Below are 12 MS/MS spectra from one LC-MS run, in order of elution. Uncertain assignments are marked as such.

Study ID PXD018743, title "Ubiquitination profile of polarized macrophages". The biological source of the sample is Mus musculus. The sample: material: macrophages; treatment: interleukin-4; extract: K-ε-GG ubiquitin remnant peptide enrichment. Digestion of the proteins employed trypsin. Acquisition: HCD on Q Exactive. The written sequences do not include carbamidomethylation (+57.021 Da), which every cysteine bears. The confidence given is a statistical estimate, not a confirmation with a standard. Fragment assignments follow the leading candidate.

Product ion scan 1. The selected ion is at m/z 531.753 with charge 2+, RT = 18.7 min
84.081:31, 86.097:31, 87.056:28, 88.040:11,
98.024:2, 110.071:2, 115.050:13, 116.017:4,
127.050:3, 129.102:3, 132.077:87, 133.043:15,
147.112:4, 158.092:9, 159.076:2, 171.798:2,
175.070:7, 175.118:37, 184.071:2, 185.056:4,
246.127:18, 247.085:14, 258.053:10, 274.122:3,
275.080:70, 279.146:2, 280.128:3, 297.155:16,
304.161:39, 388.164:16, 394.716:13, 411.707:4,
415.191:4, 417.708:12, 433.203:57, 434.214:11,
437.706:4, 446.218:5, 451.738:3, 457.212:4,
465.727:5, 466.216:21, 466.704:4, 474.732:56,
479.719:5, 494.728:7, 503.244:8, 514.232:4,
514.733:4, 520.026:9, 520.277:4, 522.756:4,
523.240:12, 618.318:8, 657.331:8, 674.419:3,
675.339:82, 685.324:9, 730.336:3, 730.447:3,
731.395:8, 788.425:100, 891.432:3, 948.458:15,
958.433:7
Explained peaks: none
Top hit: no reliable match

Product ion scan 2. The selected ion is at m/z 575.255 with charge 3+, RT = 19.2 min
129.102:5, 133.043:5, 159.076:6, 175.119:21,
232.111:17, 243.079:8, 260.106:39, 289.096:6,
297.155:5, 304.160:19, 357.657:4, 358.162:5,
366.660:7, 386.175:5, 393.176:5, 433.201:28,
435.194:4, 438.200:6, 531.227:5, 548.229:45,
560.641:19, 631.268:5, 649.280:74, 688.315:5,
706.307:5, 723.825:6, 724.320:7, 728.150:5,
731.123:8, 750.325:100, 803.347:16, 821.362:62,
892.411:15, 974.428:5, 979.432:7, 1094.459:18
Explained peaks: none
Top hit: unknown

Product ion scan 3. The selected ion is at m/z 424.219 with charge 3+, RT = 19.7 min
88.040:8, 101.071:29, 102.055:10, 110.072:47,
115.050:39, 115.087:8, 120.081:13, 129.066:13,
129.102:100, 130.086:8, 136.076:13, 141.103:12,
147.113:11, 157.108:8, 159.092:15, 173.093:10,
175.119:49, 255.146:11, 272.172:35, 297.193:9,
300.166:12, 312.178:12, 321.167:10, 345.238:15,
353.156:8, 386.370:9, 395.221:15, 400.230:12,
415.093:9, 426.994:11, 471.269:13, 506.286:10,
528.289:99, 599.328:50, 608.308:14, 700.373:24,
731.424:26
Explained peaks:
88.040 → a1
101.071 → imm. Q
157.108 → y1-H2O
175.119 → y1
255.146 → y2-NH3
272.172 → y2
300.166 → y6^2
400.230 → y3
471.269 → y4
528.289 → y5
599.328 → y6
700.373 → y7
Top hit: DGGK[GG]VTAGAQPR (fairly high)
Share of listed intensity explained: 44% | Cleavages seen: 7 of 11

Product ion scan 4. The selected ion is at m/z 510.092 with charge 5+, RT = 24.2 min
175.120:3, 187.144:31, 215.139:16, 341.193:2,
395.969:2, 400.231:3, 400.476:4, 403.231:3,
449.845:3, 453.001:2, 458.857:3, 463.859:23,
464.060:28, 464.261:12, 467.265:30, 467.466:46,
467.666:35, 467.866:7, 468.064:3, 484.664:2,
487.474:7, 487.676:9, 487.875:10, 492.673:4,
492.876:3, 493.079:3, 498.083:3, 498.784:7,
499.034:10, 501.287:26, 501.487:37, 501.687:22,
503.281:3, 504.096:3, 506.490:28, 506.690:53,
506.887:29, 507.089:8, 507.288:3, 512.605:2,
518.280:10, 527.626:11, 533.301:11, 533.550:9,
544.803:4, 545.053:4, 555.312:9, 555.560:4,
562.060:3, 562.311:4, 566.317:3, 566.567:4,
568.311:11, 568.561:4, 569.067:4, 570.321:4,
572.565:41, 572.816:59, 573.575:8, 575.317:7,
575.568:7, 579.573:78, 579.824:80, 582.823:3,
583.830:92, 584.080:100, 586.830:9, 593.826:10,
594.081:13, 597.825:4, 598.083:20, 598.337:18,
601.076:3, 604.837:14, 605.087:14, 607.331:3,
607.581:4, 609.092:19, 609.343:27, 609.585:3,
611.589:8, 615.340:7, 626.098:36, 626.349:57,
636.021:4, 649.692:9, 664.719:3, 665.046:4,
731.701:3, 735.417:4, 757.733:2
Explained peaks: none
Top hit: no peptide assigned

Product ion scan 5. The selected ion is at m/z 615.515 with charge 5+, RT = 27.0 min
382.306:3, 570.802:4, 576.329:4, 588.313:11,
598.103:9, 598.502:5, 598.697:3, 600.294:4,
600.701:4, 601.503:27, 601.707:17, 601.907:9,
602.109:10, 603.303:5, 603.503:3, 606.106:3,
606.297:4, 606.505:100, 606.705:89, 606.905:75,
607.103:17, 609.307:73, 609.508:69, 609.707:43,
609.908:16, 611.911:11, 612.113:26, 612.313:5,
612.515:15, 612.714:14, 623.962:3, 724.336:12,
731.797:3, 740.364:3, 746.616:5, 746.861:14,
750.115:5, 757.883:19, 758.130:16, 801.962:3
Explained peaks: none
Top hit: not identified

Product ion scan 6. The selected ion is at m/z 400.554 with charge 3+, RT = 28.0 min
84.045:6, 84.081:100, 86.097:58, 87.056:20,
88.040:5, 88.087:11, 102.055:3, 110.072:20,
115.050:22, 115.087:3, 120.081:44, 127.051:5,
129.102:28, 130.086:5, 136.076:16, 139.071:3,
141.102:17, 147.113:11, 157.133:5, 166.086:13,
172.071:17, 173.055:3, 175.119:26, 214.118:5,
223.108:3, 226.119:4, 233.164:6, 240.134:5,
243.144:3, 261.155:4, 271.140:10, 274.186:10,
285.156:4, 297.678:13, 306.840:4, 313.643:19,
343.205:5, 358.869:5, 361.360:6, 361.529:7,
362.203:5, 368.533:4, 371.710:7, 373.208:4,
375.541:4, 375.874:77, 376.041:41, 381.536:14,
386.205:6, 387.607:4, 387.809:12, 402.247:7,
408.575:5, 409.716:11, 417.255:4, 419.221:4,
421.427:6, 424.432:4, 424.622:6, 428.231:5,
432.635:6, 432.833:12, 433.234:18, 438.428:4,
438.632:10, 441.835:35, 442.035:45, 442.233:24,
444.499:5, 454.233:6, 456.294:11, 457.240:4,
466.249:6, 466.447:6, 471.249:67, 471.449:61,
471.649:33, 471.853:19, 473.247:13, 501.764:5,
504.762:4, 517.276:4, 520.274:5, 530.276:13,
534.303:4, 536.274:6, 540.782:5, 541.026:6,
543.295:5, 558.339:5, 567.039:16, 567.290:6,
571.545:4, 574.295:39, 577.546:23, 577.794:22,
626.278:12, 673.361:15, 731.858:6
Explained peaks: none
Top hit: no reliable match

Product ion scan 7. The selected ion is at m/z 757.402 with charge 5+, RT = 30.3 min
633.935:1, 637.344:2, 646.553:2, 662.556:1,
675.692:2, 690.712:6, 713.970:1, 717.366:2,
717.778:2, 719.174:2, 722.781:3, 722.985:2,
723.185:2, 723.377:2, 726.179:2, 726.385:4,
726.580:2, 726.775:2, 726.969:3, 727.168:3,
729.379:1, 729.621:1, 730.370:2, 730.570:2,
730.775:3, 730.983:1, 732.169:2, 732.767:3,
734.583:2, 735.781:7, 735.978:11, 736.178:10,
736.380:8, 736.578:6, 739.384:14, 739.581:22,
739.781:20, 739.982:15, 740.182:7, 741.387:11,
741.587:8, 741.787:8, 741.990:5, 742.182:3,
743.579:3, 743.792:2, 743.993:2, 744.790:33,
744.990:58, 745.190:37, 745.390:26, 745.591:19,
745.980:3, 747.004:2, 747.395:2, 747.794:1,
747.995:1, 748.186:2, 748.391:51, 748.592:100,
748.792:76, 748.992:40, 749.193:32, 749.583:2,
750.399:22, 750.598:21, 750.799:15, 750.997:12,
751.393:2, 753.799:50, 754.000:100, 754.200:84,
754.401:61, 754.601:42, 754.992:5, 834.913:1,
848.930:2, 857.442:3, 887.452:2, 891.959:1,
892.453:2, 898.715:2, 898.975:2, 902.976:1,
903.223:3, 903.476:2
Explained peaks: none
Top hit: unassigned

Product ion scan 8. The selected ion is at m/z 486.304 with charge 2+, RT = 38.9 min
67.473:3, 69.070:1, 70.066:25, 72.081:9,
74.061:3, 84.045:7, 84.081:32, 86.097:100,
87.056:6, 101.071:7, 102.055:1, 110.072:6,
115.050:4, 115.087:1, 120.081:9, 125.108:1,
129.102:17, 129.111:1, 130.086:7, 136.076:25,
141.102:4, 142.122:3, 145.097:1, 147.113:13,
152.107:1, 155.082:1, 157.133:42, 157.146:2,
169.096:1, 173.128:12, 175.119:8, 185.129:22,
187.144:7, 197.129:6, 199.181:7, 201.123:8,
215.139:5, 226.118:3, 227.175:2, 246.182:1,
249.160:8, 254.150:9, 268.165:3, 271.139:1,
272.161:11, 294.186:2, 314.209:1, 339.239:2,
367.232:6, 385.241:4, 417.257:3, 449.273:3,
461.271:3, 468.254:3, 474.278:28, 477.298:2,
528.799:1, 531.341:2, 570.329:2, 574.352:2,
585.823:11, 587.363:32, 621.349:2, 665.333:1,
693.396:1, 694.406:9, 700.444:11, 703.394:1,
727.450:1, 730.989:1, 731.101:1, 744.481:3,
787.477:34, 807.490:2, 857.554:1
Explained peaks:
86.097 → imm. L/I
157.133 → a2
173.128 → internal LS-CO
175.119 → y1
185.129 → b2
199.181 → internal LI-CO
201.123 → internal LS
227.175 → internal LI
254.150 → b3-H2O
272.161 → b3
294.186 → y4^2
314.209 → internal LSL
367.232 → b4-H2O
385.241 → b4
417.257 → y2
474.278 → y3
477.298 → precursor-H2O^2
587.363 → y4
700.444 → y5
787.477 → y6
Top hit: ALSLIGK[GG]R (fairly high)
Share of listed intensity explained: 55% | Cleavages seen: 6 of 7

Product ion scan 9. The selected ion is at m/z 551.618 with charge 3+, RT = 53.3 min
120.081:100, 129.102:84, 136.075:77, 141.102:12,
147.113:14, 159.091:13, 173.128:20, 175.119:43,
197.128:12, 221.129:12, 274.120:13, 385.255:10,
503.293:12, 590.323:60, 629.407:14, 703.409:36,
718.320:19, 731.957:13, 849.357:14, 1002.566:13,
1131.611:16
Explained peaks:
120.081 → imm. F
175.119 → y1
274.120 → b2
503.293 → y4
590.323 → y5
703.409 → y6
1002.566 → y8
1131.611 → y9
Top hit: ICTFEGK[GG]LSSLQR (high)
Share of listed intensity explained: 48% | Cleavages seen: 7 of 12

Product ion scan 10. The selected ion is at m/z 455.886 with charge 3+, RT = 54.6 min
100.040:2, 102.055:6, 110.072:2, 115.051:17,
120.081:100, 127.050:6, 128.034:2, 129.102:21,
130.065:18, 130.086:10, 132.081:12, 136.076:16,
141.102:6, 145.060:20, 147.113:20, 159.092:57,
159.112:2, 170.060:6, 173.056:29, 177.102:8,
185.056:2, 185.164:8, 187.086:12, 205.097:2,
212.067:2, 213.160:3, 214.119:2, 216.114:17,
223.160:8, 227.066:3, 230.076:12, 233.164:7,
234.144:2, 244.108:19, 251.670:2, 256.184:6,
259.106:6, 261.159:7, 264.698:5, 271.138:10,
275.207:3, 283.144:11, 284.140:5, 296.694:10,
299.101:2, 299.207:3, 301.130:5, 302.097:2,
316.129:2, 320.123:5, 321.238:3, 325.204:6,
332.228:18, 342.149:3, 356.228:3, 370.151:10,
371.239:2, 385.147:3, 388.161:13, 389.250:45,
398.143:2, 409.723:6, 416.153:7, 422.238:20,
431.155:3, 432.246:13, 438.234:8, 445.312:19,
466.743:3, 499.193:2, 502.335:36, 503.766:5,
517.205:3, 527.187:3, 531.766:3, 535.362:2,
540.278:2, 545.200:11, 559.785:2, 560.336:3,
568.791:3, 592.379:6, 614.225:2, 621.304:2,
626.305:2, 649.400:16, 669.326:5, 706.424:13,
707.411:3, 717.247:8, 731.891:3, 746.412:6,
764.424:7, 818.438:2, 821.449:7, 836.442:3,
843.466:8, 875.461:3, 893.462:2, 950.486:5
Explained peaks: none
Top hit: unidentified

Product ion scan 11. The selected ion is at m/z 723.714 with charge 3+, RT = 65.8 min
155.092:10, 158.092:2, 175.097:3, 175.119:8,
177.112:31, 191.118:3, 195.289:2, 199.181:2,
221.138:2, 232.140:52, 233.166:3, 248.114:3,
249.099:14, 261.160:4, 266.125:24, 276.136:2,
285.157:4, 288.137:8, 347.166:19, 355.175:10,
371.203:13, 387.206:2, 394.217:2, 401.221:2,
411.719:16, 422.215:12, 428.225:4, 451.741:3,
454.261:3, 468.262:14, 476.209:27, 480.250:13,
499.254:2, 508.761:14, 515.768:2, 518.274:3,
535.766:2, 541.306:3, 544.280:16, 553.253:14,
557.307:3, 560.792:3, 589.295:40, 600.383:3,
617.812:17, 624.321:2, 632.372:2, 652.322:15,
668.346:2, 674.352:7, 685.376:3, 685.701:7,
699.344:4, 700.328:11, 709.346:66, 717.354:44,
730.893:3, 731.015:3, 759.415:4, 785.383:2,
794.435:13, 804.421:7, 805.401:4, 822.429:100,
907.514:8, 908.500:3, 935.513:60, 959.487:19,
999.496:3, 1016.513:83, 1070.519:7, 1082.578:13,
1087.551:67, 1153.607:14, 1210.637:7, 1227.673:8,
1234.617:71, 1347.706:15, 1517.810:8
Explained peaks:
158.092 → y1-NH3
175.119 → y1
411.719 → y6^2
468.262 → y7^2
617.812 → b10^2
668.346 → y5-NH3
674.352 → b11^2
685.376 → y5
804.421 → y6-H2O
805.401 → y6-NH3
822.429 → y6
935.513 → y7
1234.617 → b10
1347.706 → b11
Top hit: [Gln->pyro-Glu]-QPQNGDLKK[GG]QLHERQPR (very low)

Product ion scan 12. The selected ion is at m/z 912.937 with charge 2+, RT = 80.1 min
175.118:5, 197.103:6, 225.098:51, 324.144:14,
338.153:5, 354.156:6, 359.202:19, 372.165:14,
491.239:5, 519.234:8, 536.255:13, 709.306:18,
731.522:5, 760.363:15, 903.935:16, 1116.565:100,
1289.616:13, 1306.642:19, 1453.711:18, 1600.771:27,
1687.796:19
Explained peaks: none
Top hit: no reliable match